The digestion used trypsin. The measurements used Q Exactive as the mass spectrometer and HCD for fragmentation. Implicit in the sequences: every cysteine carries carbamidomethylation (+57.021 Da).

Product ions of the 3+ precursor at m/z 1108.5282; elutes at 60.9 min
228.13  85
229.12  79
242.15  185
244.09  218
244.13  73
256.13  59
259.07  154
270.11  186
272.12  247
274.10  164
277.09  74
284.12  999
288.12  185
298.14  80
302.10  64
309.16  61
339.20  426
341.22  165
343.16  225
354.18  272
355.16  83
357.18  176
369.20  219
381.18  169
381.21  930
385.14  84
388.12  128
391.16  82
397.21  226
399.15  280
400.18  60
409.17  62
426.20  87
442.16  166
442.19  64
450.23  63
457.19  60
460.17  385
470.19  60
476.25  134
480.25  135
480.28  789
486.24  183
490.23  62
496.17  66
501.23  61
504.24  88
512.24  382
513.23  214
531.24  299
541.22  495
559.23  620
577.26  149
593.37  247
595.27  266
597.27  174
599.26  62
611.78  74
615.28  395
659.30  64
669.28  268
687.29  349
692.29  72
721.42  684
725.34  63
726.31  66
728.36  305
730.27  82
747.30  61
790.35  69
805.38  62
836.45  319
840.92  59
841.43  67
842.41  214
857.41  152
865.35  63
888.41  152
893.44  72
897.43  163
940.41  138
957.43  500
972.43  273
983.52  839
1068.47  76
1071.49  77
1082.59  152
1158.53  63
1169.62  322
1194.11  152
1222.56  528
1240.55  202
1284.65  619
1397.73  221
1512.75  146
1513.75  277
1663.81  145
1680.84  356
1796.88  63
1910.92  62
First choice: DATDGVQPIQM(ox)EINDPADIDSVFDGAIVYAK, probability 0.99
Modified residues: oxidation on M11
Calculated monoisotopic mass: 3322.5551 Da
Backbone bonds with an ion: 17 of 30
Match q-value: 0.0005
What each peak is: int(VQ) 228.13, int(DI) 229.12, int(IQ) 242.15, int(DGA) 244.09, int(M(ox)E-H2O) 259.07, b3-H2O 270.11, int(DGV) 272.12, int(TDG) 274.10, int(M(ox)E) 277.09, int(DPA) 284.12, b3 288.12, int(QPI) 339.20, int(GAIV) 341.22, int(IND) 343.16, int(EIN) 357.18, y3 381.21, b4-H2O 385.14, int(FDGA) 391.16, int(PADI) 397.21, int(DPAD) 399.15, int(DGVQ) 400.18, b5-H2O 442.16, b5 460.17, y4 480.28, int(PIQM(ox)) 486.24, int(PADID) 512.24, a6 531.24, b6-H2O 541.22, b6 559.23, y5 593.37, int(PIQM(ox)E) 615.28, a7 659.30, b7-H2O 669.28, b7 687.29, y7 721.42, int(PIQM(ox)EI) 728.36, y8 836.45, y16^2+ 840.92, y16^2+ isotope 841.43, b9 897.43, y9 983.52, y10 1082.59, y11 1169.62, y12 1284.65, y13 1397.73, y14 1512.75, y16-NH3 1663.81, y16 1680.84